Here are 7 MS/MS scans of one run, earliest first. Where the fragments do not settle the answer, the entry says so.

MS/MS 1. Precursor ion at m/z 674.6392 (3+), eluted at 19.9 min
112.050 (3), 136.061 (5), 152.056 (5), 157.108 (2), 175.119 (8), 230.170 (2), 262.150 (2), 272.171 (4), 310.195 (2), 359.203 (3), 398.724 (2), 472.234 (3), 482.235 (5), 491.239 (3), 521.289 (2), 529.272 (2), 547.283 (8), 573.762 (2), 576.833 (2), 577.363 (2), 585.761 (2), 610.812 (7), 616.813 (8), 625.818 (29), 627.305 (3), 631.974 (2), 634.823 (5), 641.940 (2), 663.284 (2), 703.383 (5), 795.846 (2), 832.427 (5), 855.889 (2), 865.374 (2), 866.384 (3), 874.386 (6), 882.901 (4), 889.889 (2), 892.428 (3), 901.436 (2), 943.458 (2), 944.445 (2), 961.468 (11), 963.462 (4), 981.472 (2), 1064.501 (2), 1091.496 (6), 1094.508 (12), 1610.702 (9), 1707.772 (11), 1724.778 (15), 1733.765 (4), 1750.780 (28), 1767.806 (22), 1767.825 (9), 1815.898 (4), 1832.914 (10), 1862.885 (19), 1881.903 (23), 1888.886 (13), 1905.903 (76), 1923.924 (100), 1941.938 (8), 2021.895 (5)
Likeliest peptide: [+304.2071]-TGRC[+57.0215]S[+79.9663]DEERPSTSR
P(correct): 75%
Close rivals: [+304.2071]-T[+79.9663]GRC[+57.0215]SDEERPSTSR 15%
Organism: Mus musculus
Fragment assignments (top candidate): y1-H2O at 157.108 | y1 at 175.119 | y2 at 262.150 | b3++ at 310.195 | y8-H2O++ at 472.234 | b6-H3PO4++ at 482.235 | y5-H2O at 529.272 | y5 at 547.283 | y6 at 703.383 | y7 at 832.427 | y8-H2O at 943.458 | y8-NH3 at 944.445 | y8 at 961.468 | b6-H3PO4 at 963.462 | p at 2021.895

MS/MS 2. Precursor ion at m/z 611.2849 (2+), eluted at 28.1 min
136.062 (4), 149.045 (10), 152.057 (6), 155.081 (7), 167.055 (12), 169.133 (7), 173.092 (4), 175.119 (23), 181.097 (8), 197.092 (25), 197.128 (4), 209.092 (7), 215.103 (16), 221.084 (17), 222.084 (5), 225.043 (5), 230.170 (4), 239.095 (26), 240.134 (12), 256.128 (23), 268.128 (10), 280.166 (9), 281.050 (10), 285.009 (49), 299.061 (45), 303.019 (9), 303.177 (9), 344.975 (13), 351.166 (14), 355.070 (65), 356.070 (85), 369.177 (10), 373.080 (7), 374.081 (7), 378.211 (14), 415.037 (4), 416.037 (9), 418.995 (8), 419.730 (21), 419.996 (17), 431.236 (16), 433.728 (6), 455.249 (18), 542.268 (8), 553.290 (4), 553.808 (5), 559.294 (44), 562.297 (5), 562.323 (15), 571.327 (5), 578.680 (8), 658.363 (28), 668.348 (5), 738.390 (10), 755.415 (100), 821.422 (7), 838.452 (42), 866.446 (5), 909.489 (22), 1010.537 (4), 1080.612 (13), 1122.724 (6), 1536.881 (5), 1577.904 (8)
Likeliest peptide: [+42.0106]-ATAT[+79.9663]PVQQQR
P(correct): 99%
Bonds covered: 7 of 9
Organism: Mus musculus
Fragment assignments: internal-TA-H2O at 155.081 | internal-PV-CO at 169.133 | internal-TA at 173.092 | y1 at 175.119 | b2-H2O at 197.092 | internal-PV at 197.128 | b2 at 215.103 | b3-H2O at 268.128 | y2 at 303.177 | b4-H3PO4 at 369.177 | y6++ at 378.211 | y7-H3PO4++ at 419.730 | y3 at 431.236 | y8-H3PO4++ at 455.249 | y4-NH3 at 542.268 | y4 at 559.294 | p-H3PO4++ at 562.297 | y5 at 658.363 | y6-NH3 at 738.390 | y6 at 755.415 | b8-H3PO4 at 821.422 | y7-H3PO4 at 838.452 | y8-H3PO4 at 909.489 | y9-H3PO4 at 1010.537

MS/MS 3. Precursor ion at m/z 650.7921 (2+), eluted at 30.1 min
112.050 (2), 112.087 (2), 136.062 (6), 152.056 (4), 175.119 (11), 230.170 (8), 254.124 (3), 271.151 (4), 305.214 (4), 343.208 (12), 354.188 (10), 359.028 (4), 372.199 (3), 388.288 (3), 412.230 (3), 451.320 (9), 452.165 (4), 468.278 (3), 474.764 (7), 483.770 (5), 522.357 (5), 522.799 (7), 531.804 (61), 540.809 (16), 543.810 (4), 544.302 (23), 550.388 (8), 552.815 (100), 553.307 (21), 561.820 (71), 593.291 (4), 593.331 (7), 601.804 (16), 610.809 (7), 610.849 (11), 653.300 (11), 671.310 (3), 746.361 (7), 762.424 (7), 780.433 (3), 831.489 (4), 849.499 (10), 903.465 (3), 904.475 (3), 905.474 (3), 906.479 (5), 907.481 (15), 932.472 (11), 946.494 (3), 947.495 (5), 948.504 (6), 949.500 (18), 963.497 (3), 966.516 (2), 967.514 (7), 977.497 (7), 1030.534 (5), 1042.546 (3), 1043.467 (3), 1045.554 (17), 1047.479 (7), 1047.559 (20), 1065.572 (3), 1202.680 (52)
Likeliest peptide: [+304.2071]-YS[+79.9663]RS[+79.9663]PAR
P(correct): 85%
Bonds covered: 3 of 6
Organism: Mus musculus
Fragment assignments: Imm-R-NH3 at 112.087 | y1 at 175.119 | intact tag at 305.214 | y3 at 343.208 | y4-H3PO4 at 412.230 | b1 at 468.278 | p-H3PO4++ at 601.804

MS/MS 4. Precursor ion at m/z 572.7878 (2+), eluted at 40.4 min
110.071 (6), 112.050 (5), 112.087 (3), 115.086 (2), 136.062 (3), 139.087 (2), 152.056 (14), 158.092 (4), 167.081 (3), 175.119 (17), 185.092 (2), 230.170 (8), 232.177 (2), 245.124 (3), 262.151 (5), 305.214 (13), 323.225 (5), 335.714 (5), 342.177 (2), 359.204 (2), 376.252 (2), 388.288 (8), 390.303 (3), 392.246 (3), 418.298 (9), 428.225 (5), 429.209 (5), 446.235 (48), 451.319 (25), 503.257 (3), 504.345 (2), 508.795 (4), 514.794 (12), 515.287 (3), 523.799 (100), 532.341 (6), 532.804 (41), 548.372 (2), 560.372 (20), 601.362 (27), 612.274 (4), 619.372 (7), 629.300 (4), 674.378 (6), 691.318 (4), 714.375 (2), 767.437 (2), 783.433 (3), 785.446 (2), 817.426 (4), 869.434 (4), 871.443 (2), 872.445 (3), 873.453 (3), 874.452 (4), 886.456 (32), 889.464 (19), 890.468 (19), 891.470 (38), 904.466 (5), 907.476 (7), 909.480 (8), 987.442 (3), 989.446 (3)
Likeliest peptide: [+304.2071]-LNS[+79.9663]PSSR
P(correct): 99%
Bonds covered: 5 of 6
Organism: Mus musculus
Fragment assignments: Imm-R-NH3 at 112.087 | y1-NH3 at 158.092 | y1 at 175.119 | y2-NH3 at 245.124 | y2 at 262.151 | intact tag at 305.214 | a1 at 390.303 | b1 at 418.298 | y4-H2O at 428.225 | y4-NH3 at 429.209 | y4 at 446.235 | a2 at 504.345 | p-H3PO4++ at 523.799 | b2 at 532.341 | b3-H3PO4 at 601.362 | y6-H3PO4 at 629.300 | b5-H3PO4 at 785.446

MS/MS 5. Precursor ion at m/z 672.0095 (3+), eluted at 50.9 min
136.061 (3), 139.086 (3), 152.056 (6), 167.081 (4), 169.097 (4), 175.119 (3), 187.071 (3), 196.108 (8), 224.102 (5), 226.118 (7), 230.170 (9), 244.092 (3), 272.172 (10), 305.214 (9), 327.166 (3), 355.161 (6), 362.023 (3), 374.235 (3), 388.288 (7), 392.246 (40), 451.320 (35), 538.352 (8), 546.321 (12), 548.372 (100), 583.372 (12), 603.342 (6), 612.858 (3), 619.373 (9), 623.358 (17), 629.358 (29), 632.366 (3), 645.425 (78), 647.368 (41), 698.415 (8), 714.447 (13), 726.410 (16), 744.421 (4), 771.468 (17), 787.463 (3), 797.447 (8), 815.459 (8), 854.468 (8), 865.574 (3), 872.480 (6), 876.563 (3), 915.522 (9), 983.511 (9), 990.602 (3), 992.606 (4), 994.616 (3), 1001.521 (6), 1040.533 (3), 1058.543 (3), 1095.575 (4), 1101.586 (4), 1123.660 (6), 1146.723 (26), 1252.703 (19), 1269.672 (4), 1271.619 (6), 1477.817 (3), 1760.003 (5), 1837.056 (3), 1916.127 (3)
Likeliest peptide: [+304.2071]-SPGTPAGEGSGS[+79.9663]PPK[+304.2071]
P(correct): 98%
Bonds covered: 11 of 14
Organism: Mus musculus
Fragment assignments: internal-PA at 169.097 | internal-GE at 187.071 | internal-PAG at 226.118 | internal-GEG at 244.092 | intact tag at 305.214 | internal-GTPA at 327.166 | internal-PAGE at 355.161 | b1 at 392.246 | y1 at 451.320 | b3 at 546.321 | y2 at 548.372 | a4 at 619.373 | b4-H2O at 629.358 | y3 at 645.425 | b4 at 647.368 | y4-H3PO4 at 714.447 | b5-H2O at 726.410 | b5 at 744.421 | y5-H3PO4 at 771.468 | a6 at 787.463 | b6-H2O at 797.447 | b6 at 815.459 | b7-H2O at 854.468 | b7 at 872.480 | y7-H3PO4 at 915.522 | b8-H2O at 983.511 | b8 at 1001.521 | b9-H2O at 1040.533 | b9 at 1058.543 | y9-H3PO4 at 1101.586 | y11-H3PO4 at 1269.672 | b12-H3PO4 at 1271.619

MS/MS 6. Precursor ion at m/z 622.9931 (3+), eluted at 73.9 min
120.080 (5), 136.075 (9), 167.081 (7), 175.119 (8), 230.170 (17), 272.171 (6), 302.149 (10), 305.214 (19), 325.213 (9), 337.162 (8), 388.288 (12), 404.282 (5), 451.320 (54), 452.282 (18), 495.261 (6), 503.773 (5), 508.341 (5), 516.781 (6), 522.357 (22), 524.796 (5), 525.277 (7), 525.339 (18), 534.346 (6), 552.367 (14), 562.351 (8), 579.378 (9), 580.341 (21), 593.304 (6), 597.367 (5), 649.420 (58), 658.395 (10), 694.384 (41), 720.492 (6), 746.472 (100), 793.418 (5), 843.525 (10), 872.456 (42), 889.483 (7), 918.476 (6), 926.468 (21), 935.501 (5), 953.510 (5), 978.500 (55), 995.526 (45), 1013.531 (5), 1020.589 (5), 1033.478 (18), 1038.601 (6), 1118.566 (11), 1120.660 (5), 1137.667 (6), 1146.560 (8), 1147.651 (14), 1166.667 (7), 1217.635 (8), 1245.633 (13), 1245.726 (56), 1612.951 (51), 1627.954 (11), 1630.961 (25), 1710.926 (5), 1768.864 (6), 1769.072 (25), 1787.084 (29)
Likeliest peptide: [+304.2071]-FQNYS[+79.9663]PPPTK[+304.2071]
P(correct): 99%
Bonds covered: 8 of 9
Organism: Mus musculus
Fragment assignments: Imm-F at 120.080 | Imm-Y at 136.075 | intact tag at 305.214 | y3++ at 325.213 | y1 at 451.320 | b1 at 452.282 | y2 at 552.367 | b2 at 580.341 | y3 at 649.420 | b3 at 694.384 | y4 at 746.472 | y5 at 843.525 | b5-H3PO4 at 926.468 | b8-H3PO4 at 1217.635

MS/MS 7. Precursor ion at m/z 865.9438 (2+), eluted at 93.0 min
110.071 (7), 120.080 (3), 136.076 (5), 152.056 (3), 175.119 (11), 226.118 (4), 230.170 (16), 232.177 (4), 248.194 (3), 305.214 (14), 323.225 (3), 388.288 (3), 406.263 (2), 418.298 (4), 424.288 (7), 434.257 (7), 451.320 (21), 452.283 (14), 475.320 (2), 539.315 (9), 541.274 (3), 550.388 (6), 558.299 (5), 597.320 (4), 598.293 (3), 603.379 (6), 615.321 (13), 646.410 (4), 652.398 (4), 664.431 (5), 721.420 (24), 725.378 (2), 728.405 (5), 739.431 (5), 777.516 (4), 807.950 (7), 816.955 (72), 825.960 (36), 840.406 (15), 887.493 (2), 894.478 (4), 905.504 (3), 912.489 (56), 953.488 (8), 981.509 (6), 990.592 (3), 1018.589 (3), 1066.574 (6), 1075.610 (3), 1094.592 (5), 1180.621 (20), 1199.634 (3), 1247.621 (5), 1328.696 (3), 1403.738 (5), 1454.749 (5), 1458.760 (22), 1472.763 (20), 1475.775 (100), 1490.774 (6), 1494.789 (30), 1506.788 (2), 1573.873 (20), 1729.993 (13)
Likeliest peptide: [+304.2071]-FSLS[+79.9663]PSLGPQASR
P(correct): 95%
Bonds covered: 8 of 12
Organism: Mus musculus
Fragment assignments: Imm-F at 120.080 | y1 at 175.119 | intact tag at 305.214 | a1 at 424.288 | b1 at 452.283 | b2 at 539.315 | y5-NH3 at 541.274 | y5 at 558.299 | y6-NH3 at 598.293 | y6 at 615.321 | b3 at 652.398 | b4-H3PO4 at 721.420 | y7 at 728.405 | p-H3PO4++ at 816.955 | y9-H2O at 894.478 | b6-H3PO4 at 905.504 | y9 at 912.489 | y10-H3PO4 at 981.509 | b7-H3PO4 at 1018.589 | b8-H3PO4 at 1075.610 | y11-H3PO4 at 1094.592
Probable co-eluting peptide: [+304.2071]-EYQDLLNVK[+304.2071]/2 at m/z 865.50, with y1 at 451.320 | y2 at 550.388 | b2 at 597.320 | y3 at 664.431 | b3 at 725.378 | y4 at 777.516 | b4 at 840.406 | b5 at 953.488 | b6 at 1066.574 | b7 at 1180.621

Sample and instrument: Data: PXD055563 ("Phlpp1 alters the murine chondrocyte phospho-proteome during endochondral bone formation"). Sample organism: Mus musculus. Proteins were subjected to digestion with trypsin. The mass spectrometer used for acquisition was Orbitrap Fusion Lumos.